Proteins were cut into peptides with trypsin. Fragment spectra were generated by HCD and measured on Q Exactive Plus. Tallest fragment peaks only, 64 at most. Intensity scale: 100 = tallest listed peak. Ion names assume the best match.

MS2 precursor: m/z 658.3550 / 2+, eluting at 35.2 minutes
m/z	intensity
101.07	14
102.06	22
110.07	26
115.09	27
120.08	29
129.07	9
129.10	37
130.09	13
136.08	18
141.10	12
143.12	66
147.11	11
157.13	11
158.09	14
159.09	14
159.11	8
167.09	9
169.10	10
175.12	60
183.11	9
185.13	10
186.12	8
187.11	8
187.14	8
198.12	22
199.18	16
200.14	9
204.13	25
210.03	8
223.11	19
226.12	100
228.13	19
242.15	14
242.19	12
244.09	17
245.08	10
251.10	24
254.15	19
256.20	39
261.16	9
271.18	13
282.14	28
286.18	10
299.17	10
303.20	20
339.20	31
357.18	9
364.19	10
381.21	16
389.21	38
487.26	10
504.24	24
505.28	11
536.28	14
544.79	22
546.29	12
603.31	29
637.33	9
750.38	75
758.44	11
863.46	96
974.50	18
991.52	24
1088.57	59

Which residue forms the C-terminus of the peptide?
Arginine, i.e. R.

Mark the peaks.
y1 +R (175.12), y3 +VD (389.21), y4 +D (504.24), y5 +V (603.31), y6 +F (750.38), y7 +L (863.46), y8 +Q (991.52), y9 +P (1088.57), y9++ (544.79), b2 +AG (129.07), b3 +V (228.13), y1-NH3 (158.09), y8-NH3 (974.50), y8-H2O++ (487.26), y9-NH3++ (536.28), a2 (101.07), a3 (200.14), GVP internal (254.15), PQL internal (339.20), imm. F (120.08)

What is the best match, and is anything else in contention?
  AGVPQLFVDVDR, probability 0.99

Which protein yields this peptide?
Efflux pump membrane transporter (A1355_21080, A0A177P3Y0, Methylomonas koyamae), residues 731 to 742 (not unique: other genes encoding it, 2).

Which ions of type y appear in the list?
y1, y3, y4, y5, y6, y7, y8 and y9.